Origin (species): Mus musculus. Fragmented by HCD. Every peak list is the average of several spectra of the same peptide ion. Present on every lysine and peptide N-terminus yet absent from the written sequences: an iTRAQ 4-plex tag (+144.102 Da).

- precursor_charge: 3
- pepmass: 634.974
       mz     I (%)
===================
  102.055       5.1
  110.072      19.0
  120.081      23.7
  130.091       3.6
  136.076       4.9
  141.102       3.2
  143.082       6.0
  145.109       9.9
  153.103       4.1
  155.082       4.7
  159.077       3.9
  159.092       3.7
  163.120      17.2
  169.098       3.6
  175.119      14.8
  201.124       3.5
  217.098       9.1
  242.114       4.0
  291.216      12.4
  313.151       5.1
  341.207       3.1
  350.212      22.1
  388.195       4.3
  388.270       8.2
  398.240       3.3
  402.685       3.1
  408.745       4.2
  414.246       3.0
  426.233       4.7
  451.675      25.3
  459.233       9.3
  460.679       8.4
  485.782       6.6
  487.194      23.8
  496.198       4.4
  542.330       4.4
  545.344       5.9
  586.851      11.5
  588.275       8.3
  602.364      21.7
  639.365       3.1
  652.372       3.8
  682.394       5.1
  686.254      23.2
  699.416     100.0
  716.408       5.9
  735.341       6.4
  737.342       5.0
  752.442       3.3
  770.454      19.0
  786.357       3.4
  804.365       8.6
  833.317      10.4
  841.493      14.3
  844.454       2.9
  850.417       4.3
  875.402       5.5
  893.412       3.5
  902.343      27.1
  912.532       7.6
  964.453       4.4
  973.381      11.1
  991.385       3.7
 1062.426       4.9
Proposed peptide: SSS[+79.9663]AEFSAAAAPGSALVR
Confidence: toss-up, 45%
Lower-ranked matches: SS[+79.9663]SAEFSAAAAPGSALVR (toss-up, 40%); S[+79.9663]SSAEFSAAAAPGSALVR (long shot, 15%)
Same sequence; the site is what is uncertain.
Protein match: Zinc finger FYVE domain-containing protein 26 (Zfyve26, Q5DU37); Position in protein: 1752-1769; Species: Mus musculus
Fragment assignments (best match): y7 at 699.416, b7-H2O at 902.343, imm. F at 120.081, b5 at 686.254, y7 2+ at 350.212, y6 at 602.364, y8 at 770.454, y1 at 175.119, y9 at 841.493, b8-H2O at 973.381, b6 at 833.317, intact tag at 145.109, b4-H3PO4 at 459.233, b5-H3PO4 at 588.275, y10 at 912.532, b6-H3PO4 at 735.341, AA internal at 143.082, y5 at 545.344, imm. E at 102.055, y7-NH3 at 682.394, APGS internal at 313.151, b9 at 1062.426, PGSAL internal at 426.233, PG internal at 155.082, b9-H3PO4 at 964.453, b3-H3PO4 at 388.195, PGS internal at 242.114, SA internal at 159.077, b8 at 991.385, AP internal at 169.098, b8-H3PO4 at 893.412, y8-H2O at 752.442, AP-CO internal at 141.102, y7-H2O 2+ at 341.207